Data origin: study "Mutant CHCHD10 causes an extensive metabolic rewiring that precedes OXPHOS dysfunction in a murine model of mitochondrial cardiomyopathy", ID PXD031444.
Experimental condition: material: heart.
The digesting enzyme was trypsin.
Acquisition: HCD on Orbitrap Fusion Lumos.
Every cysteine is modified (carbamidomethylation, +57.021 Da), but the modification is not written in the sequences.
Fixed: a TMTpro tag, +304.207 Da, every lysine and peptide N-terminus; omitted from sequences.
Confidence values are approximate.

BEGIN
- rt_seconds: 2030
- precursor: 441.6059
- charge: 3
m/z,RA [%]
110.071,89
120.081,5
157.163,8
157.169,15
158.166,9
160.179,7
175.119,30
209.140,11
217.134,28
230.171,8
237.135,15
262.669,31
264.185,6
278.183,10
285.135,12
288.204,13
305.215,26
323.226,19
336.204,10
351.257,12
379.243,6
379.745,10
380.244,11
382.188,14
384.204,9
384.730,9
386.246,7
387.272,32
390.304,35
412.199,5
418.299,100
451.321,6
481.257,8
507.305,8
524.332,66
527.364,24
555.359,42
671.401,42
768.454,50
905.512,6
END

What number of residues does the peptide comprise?
It contains 8 residues.

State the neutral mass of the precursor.
The expression (m/z − 1.00728) × 3 evaluates to 1321.796 Da.

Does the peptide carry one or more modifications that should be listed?
Nope.

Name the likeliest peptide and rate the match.
LHPFHVIR
Probability: 99%

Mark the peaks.
418.30	b1+
110.07	Imm-H
524.33	y4+
768.45	y6+
671.40	y5+
555.36	b2+
390.30	a1+
387.27	y3+
262.67	y4++
175.12	y1+
305.22	intact tag
527.36	a2+
237.14	internal HV
382.19	internal HPF
288.20	y2+
285.14	internal FH
209.14	internal HV-CO
336.20	y5++
278.18	b2++
384.20	internal FHV
384.73	y6++
507.31	y4-NH3+
481.26	internal PFHV
905.51	y7+
120.08	Imm-F

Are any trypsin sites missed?
Zero.

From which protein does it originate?
Large ribosomal subunit protein uL16-like (Rpl10l, P86048), residues 91 to 98; number of other genes with the same peptide: 3.

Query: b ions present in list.
b1 and b2.

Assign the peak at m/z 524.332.
At m/z 524.332 the ion is y4+, which denotes the last 4 residues (HVIR), charge 1+.